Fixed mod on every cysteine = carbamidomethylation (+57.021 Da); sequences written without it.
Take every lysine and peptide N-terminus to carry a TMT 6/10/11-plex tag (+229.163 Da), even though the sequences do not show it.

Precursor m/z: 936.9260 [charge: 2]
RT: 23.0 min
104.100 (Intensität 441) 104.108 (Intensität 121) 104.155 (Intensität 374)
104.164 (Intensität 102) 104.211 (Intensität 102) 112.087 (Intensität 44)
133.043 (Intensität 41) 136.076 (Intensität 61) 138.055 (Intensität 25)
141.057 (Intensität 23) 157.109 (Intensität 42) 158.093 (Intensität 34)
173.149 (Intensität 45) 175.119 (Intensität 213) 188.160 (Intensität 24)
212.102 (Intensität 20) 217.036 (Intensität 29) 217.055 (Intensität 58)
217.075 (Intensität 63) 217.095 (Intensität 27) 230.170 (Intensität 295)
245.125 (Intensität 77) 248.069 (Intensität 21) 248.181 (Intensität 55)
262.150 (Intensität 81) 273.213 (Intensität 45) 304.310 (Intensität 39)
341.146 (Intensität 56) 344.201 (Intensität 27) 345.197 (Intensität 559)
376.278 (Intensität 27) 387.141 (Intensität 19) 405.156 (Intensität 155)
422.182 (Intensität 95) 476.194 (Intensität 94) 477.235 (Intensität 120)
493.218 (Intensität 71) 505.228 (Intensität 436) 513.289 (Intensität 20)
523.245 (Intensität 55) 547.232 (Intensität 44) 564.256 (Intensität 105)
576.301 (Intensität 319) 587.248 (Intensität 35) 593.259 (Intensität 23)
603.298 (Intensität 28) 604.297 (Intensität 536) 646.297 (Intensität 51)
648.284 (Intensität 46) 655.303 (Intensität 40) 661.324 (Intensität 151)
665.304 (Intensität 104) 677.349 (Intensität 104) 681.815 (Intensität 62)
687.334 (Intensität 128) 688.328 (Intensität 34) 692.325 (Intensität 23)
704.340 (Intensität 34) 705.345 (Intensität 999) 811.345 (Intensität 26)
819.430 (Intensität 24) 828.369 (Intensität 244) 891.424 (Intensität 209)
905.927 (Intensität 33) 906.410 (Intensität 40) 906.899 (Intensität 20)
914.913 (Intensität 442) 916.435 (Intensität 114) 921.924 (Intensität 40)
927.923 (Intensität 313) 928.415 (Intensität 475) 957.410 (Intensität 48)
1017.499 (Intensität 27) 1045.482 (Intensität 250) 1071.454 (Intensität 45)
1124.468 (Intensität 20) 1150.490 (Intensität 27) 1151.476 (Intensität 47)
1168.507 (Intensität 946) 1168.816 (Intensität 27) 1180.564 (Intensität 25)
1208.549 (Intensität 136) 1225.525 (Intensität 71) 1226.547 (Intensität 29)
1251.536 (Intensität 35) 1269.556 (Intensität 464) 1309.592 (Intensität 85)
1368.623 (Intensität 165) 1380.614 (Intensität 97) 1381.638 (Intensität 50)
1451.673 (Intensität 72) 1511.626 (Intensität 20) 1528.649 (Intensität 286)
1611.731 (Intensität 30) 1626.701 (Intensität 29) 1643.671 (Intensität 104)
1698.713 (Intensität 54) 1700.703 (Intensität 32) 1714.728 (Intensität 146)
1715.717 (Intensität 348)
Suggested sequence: DCVTPNEYTAACSR [99%]
PTMs: only the fixed ones
Molecular formula: C73[13C]4H122N21[15N]O28S2
Theoretical neutral mass: 1871.8345 Da
Precursor mass error: +1.6 ppm
Matched intensity: 68%
Cleavages seen: 13 of 13
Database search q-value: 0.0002
Precursor neutral mass: 1871.837 Da
Annotation: y1 = 175.119, y2 = 262.150, y3 = 422.182, y4 = 493.218, y5 = 564.256, y6 = 665.304, y7 = 828.369, y8 = 957.410, y9 = 1071.454, y10 = 1168.507, y11 = 1269.556, y12 = 1368.623, y13 = 1528.649, b1 = 345.197, b2 = 505.228, b3 = 604.297, b4 = 705.345, b6 = 916.435, b7 = 1045.482, b8 = 1208.549, b9 = 1309.592, b11 = 1451.673, y1-H2O = 157.109, y1-NH3 = 158.093, y2-NH3 = 245.125, y3-NH3 = 405.156, y4-NH3 = 476.194, y5-NH3 = 547.232, y6-NH3 = 648.284, y7-NH3 = 811.345, y10-H2O = 1150.490, y10-NH3 = 1151.476, y11-H2O = 1251.536, y13-NH3 = 1511.626, b4-H2O = 687.334, a2 = 477.235, a3 = 576.301, a4 = 677.349, precursor-H2O++ = 927.923, precursor-NH3++ = 928.415, internal-PN = 212.102, internal-CS = 248.069, internal-PNE = 341.146, Imm-R-NH3 = 112.087, Imm-C(cam) = 133.043, Imm-Y = 136.076, intact tag = 230.170

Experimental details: The material is from Rattus norvegicus. Recorded for this sample: material: adenohypophysis; multiplexed conditions: negative control and GnRH (gonadorelin) treated. The sample was digested using trypsin. Which instrument and fragmentation? Q Exactive HF and HCD.